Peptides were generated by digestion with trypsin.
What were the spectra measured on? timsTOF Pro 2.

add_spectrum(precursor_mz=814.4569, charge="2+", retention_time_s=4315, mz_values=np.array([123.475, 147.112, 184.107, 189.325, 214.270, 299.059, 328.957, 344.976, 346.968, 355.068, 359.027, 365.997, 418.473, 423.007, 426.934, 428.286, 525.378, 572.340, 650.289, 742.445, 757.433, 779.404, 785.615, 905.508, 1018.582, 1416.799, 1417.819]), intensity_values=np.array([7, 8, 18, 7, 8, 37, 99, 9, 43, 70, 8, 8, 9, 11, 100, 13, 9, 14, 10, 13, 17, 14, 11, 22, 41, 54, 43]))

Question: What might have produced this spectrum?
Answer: NPPTSLIYGLGSPLAK
ID confidence: confident, 99%
Other possibilities: none in contention

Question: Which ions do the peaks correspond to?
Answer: 1416.799 = y14, 1018.582 = y10, 905.508 = y9, 184.107 = a2, 757.433 = y15²⁺, 572.340 = y6, 428.286 = y4, 742.445 = y8, 147.112 = y1

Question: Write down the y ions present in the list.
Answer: y1, y4, y6, y8, y9, y10, y14 and y15.

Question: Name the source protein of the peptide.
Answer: Thioredoxin domain-containing protein (GSPATT00000589001, A0CJB1), residues 104 to 119.

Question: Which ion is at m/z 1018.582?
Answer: m/z 1018.582 = y10; the last 10 residues (IYGLGSPLAK), charge 1+.

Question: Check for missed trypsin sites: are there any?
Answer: None present.